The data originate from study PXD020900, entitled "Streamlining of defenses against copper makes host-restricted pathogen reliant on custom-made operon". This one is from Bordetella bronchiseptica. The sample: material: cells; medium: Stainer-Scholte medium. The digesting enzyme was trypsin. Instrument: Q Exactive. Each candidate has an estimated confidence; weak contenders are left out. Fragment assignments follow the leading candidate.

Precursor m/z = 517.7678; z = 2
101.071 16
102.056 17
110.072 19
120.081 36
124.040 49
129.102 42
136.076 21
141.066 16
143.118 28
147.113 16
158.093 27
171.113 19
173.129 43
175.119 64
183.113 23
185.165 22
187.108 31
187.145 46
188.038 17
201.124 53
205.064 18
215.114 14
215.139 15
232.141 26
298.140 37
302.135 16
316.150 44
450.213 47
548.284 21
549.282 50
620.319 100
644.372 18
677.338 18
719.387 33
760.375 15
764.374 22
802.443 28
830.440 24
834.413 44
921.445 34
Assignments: y1 +R at 175.119, y2 +G at 232.141, y4 +SM at 450.213, y5 +V at 549.282, y6 +A at 620.319, y7 +V at 719.387, y8 +D at 834.413, y9 +S at 921.445, b2 +LS at 201.124, b3 +D at 316.150, y1-NH3 at 158.093, y2-NH3 at 215.114, b2-H2O at 183.113, b3-H2O at 298.140, a2 at 173.129, internal VA-CO at 143.118, internal VA at 171.113, internal VS at 187.108, internal SDV at 302.135
Leading candidate: LSDVAVSMGR 99%
Calculated monoisotopic mass: 1033.5226 Da
Precursor mass error: -1.5 ppm
Explained intensity: 60%
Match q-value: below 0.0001
Precursor neutral mass: 1033.521 Da